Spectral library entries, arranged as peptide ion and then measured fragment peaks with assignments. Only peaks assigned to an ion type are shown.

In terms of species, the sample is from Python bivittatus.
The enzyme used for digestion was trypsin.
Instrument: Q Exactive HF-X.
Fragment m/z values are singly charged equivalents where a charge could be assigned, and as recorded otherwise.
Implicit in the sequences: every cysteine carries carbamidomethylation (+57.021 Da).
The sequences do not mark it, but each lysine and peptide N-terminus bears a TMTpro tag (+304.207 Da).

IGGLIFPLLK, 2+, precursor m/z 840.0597
'120.081' '5.06' Imm-F
'211.144' '2.59' int(PL)
'305.214' '24.25' cleaved tag
'341.218' '2.19' int(GGLI)
'390.304' '18.01' a1+
'418.299' '40.77' b1+
'451.320' '48.11' y1+
'475.320' '8.83' b2+
'532.341' '19.03' b3+
'564.404' '25.41' y2+
'617.431' '14.89' a4+
'645.426' '52.39' b4+
'677.488' '3.14' y3+
'730.515' '9.33' a5+
'758.510' '60.13' b5+
'774.541' '98.64' y4+
'831.053' '3.00' precursor-H2O++
'877.582' '12.15' a6+
'905.578' '60.97' b6+
'921.609' '43.99' y5+
'1034.692' '10.99' y6+
'1087.719' '3.93' a8+
'1115.714' '13.65' b8+
'1204.799' '2.82' y8+
'1228.797' '10.60' b9+
'1261.820' '15.37' y9+
'1679.110' '100.00' precursor+
Confidence in the match: 99%

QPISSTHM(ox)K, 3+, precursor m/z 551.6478
'110.072' '100.00' Imm-H
'305.214' '27.03' cleaved tag
'405.279' '9.92' a1+
'433.273' '93.21' b1+
'451.320' '53.32' y1+
'534.358' '65.62' y2-CH4SO+
'598.356' '14.60' y2+
'615.416' '18.01' a3+
'643.410' '14.58' b3+
'671.416' '47.14' y3-CH4SO+
'730.442' '18.53' b4+
'735.414' '12.40' y3+
'799.461' '7.91' b5-H2O+
'900.510' '17.09' b6-H2O+
'918.519' '10.85' b6+
'946.526' '7.31' y6-CH4SO+
'947.524' '8.21' y6-CH4SO+ isotope
'1156.665' '19.38' y8-CH4SO+
Confidence in the match: 99%

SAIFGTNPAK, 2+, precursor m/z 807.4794
'120.081' '2.49' Imm-F
'305.214' '25.51' cleaved tag
'364.251' '5.14' a1+
'392.246' '35.86' b1+
'435.289' '9.49' a2+
'445.274' '6.50' b2-H2O+
'451.320' '54.96' y1+
'463.284' '64.96' b2+
'522.357' '7.64' y2+
'548.373' '17.83' a3+
'576.368' '63.38' b3+
'601.399' '3.49' y3-H2O+
'619.410' '100.00' y3+
'695.442' '6.87' a4+
'716.426' '3.26' y4-NH3+
'723.436' '31.04' b4+
'733.453' '19.45' y4+
'798.473' '4.38' precursor-H2O++
'834.500' '7.65' y5+
'853.511' '4.58' a6+
'863.495' '4.05' b6-H2O+
'881.507' '14.83' b6+
'891.522' '22.04' y6+
'967.553' '6.96' a7+
'977.535' '8.98' b7-H2O+
'995.548' '41.58' b7+
'1038.590' '22.30' y7+
'1092.601' '3.35' b8+
'1135.641' '2.59' a9+
'1146.613' '2.03' b9-NH3+
'1151.676' '5.51' y8+
'1163.637' '7.46' b9+
'1222.714' '4.06' y9+
'1613.950' '80.56' precursor+
Confidence in the match: 99%